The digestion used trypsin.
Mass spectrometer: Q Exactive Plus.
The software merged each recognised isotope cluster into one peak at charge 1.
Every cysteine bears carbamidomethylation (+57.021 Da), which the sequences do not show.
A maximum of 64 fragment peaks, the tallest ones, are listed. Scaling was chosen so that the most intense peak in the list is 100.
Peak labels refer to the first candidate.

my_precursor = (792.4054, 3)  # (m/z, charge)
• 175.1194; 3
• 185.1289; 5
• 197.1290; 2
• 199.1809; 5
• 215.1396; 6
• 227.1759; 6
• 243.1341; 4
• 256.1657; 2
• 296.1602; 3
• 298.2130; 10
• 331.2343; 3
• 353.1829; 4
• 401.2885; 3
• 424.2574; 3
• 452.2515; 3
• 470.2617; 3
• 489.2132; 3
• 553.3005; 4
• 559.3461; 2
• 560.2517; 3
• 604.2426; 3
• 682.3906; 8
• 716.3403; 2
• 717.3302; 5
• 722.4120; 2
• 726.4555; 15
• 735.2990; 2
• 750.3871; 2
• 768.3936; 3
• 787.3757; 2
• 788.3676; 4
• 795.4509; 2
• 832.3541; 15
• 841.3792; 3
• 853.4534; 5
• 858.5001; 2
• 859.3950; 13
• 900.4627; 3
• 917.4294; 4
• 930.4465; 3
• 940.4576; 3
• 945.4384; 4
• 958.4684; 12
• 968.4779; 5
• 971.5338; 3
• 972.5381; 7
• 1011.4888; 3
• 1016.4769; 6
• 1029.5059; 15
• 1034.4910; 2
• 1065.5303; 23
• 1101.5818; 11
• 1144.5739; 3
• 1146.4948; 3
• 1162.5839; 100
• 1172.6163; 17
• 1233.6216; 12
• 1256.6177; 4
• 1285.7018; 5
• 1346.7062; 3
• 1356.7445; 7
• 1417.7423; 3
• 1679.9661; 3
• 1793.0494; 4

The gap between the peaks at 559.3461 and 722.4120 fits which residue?
The spacing comes out at 163.0659. That corresponds to tyrosine (Y), residue mass 163.0633.

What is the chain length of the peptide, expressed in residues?
Number of residues: 23.

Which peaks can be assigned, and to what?
1162.5839 (y(10)), 1065.5303 (y(9)), 1029.5059 (b(11)), 859.3950 (b(9)), 958.4684 (b(10)), 1233.6216 (y(11)), 215.1396 (a(2)), 717.3302 (int. PPDMYL), 853.4534 (y(7)), 968.4779 (y(8)), 185.1289 (int. LA), 788.3676 (b(8)), 553.3005 (b(6)-H2O), 243.1341 (b(2)), 353.1829 (b(4)-H2O), 452.2515 (b(5)-H2O), 1011.4888 (b(11)-H2O), 604.2426 (int. PPDMY), 940.4576 (b(10)-H2O), 470.2617 (b(5)), 1417.7423 (y(13)), 1144.5739 (y(10)-H2O), 296.1602 (b(3)-H2O), 331.2343 (y(3)), 1346.7062 (y(12)), 722.4120 (y(6)), 735.2990 (int. PDMYLD), 256.1657 (int. AIA), 559.3461 (y(5))

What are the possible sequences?
ELAGVTGCAVAIAPPDMYLDLAK (confidence 0.99)

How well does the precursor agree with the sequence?
The calculated m/z equals 792.4044; accordingly, the error equals +1.3 ppm.

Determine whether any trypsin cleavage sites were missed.
There are none.